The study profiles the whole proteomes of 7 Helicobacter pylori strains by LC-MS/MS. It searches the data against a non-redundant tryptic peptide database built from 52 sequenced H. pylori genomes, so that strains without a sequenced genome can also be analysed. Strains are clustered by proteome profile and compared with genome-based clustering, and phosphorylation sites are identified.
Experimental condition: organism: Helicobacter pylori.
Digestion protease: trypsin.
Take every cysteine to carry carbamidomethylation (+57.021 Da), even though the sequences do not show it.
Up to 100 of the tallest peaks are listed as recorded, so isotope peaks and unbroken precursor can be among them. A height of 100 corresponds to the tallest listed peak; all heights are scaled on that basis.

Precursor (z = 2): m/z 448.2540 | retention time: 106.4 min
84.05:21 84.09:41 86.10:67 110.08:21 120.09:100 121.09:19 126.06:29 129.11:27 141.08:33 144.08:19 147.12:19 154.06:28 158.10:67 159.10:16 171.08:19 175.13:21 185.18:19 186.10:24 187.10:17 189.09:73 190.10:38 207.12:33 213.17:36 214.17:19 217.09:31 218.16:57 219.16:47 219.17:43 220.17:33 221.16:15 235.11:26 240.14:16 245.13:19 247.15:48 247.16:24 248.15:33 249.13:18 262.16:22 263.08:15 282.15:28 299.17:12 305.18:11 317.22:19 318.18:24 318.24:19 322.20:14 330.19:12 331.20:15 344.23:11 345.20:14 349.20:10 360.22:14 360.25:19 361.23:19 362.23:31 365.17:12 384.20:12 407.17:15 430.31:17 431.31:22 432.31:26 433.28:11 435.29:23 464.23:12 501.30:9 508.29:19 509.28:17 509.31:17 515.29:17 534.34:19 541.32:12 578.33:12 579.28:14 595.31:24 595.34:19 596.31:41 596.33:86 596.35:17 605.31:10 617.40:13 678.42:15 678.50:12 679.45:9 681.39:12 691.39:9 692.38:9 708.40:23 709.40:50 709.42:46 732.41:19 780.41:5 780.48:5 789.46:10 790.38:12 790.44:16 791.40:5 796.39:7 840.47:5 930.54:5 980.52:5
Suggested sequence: VISSFNTK
Probability correct: 0.90
Mods: none; Molecular formula: C40H66N10O13; Precursor mass error: +13.8 ppm; Cleavages seen: 5 of 7; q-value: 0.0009; Source protein: Uncharacterized protein (F7209_06360, A0ABD6HWA1); Residues: 45-52; Organism: Helicobacter pylori; Precursor neutral mass: 894.493 Da
Annotation: y1-H2O (129.11) | y1 (147.12) | a2 (185.18) | b2 (213.17) | y4 (509.28) | y5-NH3 (579.28) | y5 (596.31) | y7 (796.39)